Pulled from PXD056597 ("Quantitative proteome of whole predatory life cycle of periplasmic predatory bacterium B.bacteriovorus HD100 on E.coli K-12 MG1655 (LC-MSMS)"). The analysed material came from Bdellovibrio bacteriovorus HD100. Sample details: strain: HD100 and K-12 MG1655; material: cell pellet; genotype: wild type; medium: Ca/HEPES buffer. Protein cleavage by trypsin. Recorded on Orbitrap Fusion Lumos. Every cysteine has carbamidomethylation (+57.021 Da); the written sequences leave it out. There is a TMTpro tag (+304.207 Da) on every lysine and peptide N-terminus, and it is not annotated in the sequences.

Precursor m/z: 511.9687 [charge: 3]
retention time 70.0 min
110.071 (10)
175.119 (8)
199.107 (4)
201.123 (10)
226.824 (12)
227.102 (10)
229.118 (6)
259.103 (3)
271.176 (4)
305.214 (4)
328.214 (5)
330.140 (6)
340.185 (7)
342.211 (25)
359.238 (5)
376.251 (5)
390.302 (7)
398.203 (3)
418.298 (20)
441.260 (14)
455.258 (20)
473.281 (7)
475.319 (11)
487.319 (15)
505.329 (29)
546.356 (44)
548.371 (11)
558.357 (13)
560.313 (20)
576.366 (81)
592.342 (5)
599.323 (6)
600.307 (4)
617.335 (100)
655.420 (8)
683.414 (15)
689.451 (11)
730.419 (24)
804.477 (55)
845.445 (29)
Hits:
1) ISAIDIGSNAIR, 0.80
2) LSAIDIGSNAIR, 0.15
I/L variants: identical fragment masses.
Fragment matches under the best match:
110.071 (10) [unassigned]
175.119 (8) [y1]
199.107 (4) [unassigned]
201.123 (10) [internal ID-CO]
226.824 (12) [unassigned]
227.102 (10) [unassigned]
229.118 (6) [internal ID]
259.103 (3) [internal GSN]
271.176 (4) [y2-NH3]
305.214 (4) [whole tag]
328.214 (5) [unassigned]
330.140 (6) [internal GSNA]
340.185 (7) [unassigned]
342.211 (25) [y3-NH3]
359.238 (5) [y3]
376.251 (5) [unassigned]
390.302 (7) [a1]
398.203 (3) [unassigned]
418.298 (20) [b1]
441.260 (14) [unassigned]
455.258 (20) [unassigned]
473.281 (7) [y4]
475.319 (11) [unassigned]
487.319 (15) [b2-H2O]
505.329 (29) [b2]
546.356 (44) [unassigned]
548.371 (11) [a3]
558.357 (13) [b3-H2O]
560.313 (20) [y5]
576.366 (81) [b3]
592.342 (5) [unassigned]
599.323 (6) [y6-H2O]
600.307 (4) [y6-NH3]
617.335 (100) [y6]
655.420 (8) [unassigned]
683.414 (15) [unassigned]
689.451 (11) [b4]
730.419 (24) [y7]
804.477 (55) [b5]
845.445 (29) [y8]